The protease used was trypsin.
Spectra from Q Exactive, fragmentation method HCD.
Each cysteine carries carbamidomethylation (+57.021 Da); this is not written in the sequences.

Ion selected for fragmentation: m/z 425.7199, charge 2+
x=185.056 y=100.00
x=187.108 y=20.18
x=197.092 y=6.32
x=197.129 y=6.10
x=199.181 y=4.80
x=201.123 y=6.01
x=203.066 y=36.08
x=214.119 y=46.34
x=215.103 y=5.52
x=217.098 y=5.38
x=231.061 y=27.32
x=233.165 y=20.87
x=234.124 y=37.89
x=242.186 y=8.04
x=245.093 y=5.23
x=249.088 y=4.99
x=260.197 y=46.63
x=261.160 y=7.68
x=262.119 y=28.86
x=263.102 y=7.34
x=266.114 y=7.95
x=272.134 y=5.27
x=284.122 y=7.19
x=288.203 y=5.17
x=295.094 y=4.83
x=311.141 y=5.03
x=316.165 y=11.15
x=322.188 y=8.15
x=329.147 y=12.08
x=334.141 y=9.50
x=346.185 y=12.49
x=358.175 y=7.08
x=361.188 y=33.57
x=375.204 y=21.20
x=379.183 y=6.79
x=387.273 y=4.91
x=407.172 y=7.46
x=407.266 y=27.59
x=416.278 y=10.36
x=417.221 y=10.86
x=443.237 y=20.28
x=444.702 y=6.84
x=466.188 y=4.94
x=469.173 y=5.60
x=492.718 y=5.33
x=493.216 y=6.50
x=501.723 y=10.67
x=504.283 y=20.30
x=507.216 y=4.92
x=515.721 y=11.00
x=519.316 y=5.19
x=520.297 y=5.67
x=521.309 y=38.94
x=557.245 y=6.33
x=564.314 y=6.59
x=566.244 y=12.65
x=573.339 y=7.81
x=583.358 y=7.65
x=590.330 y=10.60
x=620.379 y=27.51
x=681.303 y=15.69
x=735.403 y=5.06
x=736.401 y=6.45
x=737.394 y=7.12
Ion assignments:
  260.20 y2
  407.27 y3
  521.31 y4
  261.16 y4(2+)
  620.38 y5
  735.40 y6
  231.06 b2
  242.19 y2-H2O
  504.28 y4-NH3
  203.07 a2
  329.15 int. DVN
  361.19 int. VNF
  375.20 int. NFL
Leading candidate: DDVNFLK - very high
Theoretical neutral mass: 849.4232 Da | Intensity explained: 34% | Backbone bonds with an ion: 5 of 6 | Neutral mass: 849.425 Da | Order taken from the database: L6-K7